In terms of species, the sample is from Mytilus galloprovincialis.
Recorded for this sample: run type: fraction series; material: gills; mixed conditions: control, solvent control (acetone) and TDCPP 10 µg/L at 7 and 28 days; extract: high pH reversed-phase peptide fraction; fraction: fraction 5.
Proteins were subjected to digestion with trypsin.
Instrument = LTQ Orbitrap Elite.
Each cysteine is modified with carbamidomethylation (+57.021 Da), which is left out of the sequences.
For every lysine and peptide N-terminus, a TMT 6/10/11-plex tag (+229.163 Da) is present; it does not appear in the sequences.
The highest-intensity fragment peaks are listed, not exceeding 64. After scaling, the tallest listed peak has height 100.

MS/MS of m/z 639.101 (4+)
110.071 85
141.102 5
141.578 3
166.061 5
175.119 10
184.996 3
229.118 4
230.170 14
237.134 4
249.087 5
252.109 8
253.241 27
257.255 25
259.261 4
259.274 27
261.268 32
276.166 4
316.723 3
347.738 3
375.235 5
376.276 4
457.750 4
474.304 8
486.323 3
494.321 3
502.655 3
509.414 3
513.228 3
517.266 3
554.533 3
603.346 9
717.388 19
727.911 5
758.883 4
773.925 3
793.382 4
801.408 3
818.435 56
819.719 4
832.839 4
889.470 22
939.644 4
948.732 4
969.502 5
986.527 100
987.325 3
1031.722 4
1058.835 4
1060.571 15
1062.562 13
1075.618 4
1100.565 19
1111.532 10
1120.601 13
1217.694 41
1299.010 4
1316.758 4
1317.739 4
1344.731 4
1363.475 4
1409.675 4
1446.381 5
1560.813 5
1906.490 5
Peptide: TDKWIDVHNPATNEVVTR - confident, 99%
Chemical formula: C107[13C]8H183N29[15N]2O34; Explained intensity: 58%; Protein: Aldehyde dehydrogenase domain-containing protein (MGAL_10B070901, A0A8B6EUV2); Protein positions: 45-62; Species: Mytilus galloprovincialis; Residues the ladder does not order: T1-D6
Labelled peaks: y1 at 175.119 | y2 at 276.166 | y3 at 375.235 | y4 at 474.304 | y5 at 603.346 | y6 at 717.388 | y7 at 818.435 | y8 at 889.470 | y9 at 986.527 | y10 at 1100.565 | b6 at 1217.694 | b7 at 1316.758 | y7-NH3 at 801.408 | y9-NH3 at 969.502 | internal-ID at 229.118 | internal-VH at 237.134 | internal-HN at 252.109 | internal-PATNE at 513.228 | immonium H at 110.071 | tag ion at 230.170